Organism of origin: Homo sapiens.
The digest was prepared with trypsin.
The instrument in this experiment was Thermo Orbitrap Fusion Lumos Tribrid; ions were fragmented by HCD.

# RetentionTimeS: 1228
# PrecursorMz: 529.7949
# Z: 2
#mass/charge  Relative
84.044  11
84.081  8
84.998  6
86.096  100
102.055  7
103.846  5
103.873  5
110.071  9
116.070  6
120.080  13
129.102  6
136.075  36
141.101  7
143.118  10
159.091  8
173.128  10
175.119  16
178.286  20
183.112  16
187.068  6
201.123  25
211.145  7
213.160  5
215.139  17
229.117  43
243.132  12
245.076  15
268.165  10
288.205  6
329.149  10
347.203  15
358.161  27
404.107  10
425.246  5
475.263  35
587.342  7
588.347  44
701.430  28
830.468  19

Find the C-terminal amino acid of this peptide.
The residue is arginine (R).

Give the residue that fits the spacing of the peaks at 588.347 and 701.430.
Subtraction gives 113.083, which matches the residue mass of leucine or isoleucine (L/I) (113.084).

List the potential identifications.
{"LDELLQATR": "confident"}

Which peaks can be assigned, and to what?
E-H2O immonium at 84.04 | L/I immonium at 86.10 | E immonium at 102.06 | y1 at 175.12 | a2 at 201.12 | internal EL-CO at 215.14 | b2 at 229.12 | internal EL at 243.13 | internal DE at 245.08 | y3 at 347.20 | b3 at 358.16 | y4 at 475.26 | y5 at 588.35 | y6 at 701.43 | y7 at 830.47

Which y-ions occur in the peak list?
y1, y3, y4, y5, y6 and y7.

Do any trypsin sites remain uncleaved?
Zero missed sites.